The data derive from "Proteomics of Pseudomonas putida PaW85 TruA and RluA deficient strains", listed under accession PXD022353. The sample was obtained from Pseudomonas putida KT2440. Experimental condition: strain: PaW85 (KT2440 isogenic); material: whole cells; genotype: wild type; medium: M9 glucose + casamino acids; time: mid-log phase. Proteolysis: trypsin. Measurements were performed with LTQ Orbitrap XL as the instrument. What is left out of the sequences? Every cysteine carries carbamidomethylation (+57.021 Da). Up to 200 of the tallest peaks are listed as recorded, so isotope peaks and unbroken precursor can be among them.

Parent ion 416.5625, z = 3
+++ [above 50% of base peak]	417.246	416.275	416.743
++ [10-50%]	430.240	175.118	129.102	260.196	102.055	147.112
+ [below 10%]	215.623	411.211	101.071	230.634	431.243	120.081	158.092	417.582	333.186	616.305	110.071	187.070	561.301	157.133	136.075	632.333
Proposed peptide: KVYIQGEPSAR, 90%
Calculated mass: 1246.6670 Da; Mass error: -1.1 ppm; Protein: Probable efflux pump membrane transporter TtgB (ttgB, Q88N31); Neutral mass: 1246.666 Da
Labelled peaks:
m/z 101.071: imm Q
m/z 102.055: imm E
m/z 136.075: imm Y
m/z 158.092: y1-NH3
m/z 175.118: y1
m/z 187.070: int(GE)
m/z 215.623: y4 2+
m/z 333.186: y3
m/z 430.240: y4
m/z 431.243: y4 M+1
m/z 616.305: y6